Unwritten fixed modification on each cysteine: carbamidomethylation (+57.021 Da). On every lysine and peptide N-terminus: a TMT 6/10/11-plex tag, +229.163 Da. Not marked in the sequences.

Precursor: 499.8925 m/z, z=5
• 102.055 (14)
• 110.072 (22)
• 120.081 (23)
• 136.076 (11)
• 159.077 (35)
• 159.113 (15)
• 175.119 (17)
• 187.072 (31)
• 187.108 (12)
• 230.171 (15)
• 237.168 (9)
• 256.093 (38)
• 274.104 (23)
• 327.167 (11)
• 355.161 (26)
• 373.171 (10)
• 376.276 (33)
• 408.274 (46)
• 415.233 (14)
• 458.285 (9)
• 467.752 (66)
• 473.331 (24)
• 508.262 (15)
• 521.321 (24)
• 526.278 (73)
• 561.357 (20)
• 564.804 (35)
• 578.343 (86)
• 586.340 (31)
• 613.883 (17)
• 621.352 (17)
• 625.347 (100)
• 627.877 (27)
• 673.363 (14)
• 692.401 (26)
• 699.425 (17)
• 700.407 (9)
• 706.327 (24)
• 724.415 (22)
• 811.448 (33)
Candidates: {"DLKPENVLLDAHMNAK": "99%"}
Elemental formula: C102[13C]12H190N25[15N]3O31S | Mass error: +3.0 ppm | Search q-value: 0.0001 | From protein: 5'-AMP-activated protein kinase catalytic subunit alpha-1 (Prkaa1, P54645) | Position in protein: 150-165 | Species: Rattus norvegicus
Peak identities: 376.276 -> y1; 561.357 -> y3; 692.401 -> y4; 415.233 -> y5^2; 508.262 -> y7^2; 564.804 -> y8^2; 621.352 -> y9^2; 458.285 -> b2; 408.274 -> b3^2; 521.321 -> b5^2; 578.343 -> b6^2; 627.877 -> b7^2; 102.055 -> imm(E); 110.072 -> imm(H); 230.171 -> tag ion

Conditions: Material from Rattus norvegicus was analysed. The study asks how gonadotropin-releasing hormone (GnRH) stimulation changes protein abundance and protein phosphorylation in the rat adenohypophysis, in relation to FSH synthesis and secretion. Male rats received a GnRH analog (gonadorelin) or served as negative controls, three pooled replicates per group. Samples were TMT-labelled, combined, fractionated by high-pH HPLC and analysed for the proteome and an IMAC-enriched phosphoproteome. The sample: material: adenohypophysis; multiplexed conditions: negative control and GnRH (gonadorelin) treated. Proteolysis: trypsin. The peptide ions were fragmented by HCD; the mass spectrometer was Q Exactive HF.